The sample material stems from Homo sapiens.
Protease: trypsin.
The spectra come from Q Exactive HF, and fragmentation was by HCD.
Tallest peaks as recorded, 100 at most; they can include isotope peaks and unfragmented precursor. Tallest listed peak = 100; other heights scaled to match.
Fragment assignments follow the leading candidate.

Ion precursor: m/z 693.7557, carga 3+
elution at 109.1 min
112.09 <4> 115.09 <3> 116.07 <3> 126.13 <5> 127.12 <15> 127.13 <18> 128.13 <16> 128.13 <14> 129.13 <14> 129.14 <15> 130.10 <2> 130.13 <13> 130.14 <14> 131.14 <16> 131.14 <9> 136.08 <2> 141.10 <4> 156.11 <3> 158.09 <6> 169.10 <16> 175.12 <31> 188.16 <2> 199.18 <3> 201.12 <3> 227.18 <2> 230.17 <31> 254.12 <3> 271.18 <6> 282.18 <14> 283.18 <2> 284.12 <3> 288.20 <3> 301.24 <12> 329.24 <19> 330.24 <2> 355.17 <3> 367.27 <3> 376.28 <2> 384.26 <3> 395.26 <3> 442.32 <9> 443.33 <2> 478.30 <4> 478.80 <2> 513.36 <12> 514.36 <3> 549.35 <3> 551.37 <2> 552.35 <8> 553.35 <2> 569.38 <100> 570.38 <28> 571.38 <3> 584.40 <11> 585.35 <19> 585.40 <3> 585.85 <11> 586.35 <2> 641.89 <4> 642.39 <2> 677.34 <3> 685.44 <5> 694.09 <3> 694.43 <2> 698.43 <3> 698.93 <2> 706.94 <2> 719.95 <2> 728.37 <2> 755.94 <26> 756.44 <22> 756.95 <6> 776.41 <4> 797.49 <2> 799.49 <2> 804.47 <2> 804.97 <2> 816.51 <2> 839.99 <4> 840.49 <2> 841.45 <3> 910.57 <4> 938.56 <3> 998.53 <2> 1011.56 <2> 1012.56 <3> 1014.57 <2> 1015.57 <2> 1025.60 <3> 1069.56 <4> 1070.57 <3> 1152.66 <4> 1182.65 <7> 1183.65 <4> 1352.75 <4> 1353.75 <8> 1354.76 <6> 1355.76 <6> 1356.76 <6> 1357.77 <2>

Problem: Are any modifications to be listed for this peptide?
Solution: Yes: a TMT 6/10/11-plex tag on the N-terminus.

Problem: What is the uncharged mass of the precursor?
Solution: 2078.245 Da, i.e. (m/z − 1.00728) × 3.

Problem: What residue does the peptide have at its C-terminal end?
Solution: Arginine, i.e. R.

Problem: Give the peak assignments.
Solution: 175.12 y1, 288.20 y2, 569.38 y5, 797.49 y7, 910.57 y8, 1025.60 y9, 329.24 b1, 442.32 b2, 513.36 b3, 584.40 b4, 685.44 b5, 799.49 b6, 478.30 b7(2+), 585.35 b9(2+), 641.89 b10(2+), 698.43 b11(2+), 755.94 b12(2+), 804.47 b13(2+), 839.99 b14(2+), 158.09 y1-17, 271.18 y2-17, 384.26 y3-17, 552.35 y5-17, 938.56 b7-17, 1152.66 b9-17, 301.24 a1, 141.10 int PA-28, 169.10 int PA, 199.18 int IL-28, 227.18 int IL, 282.18 int PAL, 284.12 int DPA, 395.26 int PALL, 112.09 imm R-17, 230.17 tag ion, 126.13 reporter ion, 127.12 reporter ion, 127.13 reporter ion, 128.13 reporter ion, 128.13 reporter ion, 129.13 reporter ion, 129.14 reporter ion, 130.13 reporter ion, 130.14 reporter ion, 131.14 reporter ion, 131.14 reporter ion, 283.18 int PAL+i, 330.24 b1+i, 443.33 b2+i, 478.80 b7(2+)+i, 514.36 b3+i, 553.35 y5-17+i, 570.38 y5+i, 571.38 y5+2i, 585.40 b4+i, 585.85 b9(2+)+i, 586.35 b9(2+)+2i, 642.39 b10(2+)+i, 698.93 b11(2+)+i, 756.44 b12(2+)+i, 756.95 b12(2+)+2i, 804.97 b13(2+)+i, 840.49 b14(2+)+i

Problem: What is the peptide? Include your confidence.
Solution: [TMT6plex]-VIAATNRVDILDPALLR
Reliability: secure, 99%

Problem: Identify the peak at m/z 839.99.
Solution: The ion at m/z 839.99 is b14(2+), corresponding to the first 14 residues (VIAATNRVDILDPA), charge 2+.